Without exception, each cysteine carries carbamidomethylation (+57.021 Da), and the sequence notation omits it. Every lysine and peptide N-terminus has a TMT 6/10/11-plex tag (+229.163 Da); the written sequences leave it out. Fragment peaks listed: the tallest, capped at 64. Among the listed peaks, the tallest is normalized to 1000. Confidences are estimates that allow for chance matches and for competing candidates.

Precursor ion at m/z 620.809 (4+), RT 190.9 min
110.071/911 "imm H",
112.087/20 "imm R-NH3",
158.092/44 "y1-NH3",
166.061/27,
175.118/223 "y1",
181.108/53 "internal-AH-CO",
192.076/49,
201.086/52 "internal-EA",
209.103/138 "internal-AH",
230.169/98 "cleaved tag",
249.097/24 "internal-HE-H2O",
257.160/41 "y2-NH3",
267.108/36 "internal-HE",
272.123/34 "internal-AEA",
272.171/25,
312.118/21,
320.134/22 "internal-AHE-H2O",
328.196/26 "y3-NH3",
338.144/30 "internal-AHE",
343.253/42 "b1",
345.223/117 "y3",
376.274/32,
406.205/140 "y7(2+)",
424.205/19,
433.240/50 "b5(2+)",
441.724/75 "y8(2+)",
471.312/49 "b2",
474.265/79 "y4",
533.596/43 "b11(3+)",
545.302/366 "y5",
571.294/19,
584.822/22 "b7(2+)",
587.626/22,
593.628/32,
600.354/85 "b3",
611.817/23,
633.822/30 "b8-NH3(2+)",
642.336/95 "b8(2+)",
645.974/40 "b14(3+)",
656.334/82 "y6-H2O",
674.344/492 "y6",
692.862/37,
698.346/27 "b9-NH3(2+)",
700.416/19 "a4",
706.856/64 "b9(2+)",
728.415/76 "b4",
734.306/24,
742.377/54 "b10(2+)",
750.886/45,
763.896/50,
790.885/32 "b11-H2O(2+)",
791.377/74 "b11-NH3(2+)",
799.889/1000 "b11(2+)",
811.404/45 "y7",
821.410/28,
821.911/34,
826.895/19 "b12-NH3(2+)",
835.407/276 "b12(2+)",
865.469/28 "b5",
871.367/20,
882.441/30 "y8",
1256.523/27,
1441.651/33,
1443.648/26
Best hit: LQEQHFRDEADAHEAEAVR [almost certain]
Modified residues: only the fixed ones
Chemical formula: C102[13C]4H163N32[15N]O36
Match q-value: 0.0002
From protein: Uncharacterized protein (CHLRE_17g740261v5, A0A2K3CRP4)
Residues: 430-448
Species: Chlamydomonas reinhardtii
Observed mass: 2479.207 Da
Residues whose order the peaks leave open: F6-R7, A17-V18

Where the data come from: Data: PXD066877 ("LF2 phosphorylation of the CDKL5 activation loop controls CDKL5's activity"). The sample was sourced from Chlamydomonas reinhardtii. Experimental condition: method: TMT 6-plex, Q Exactive Plus. Enzyme used for proteolysis: trypsin. Acquired with HCD fragmentation.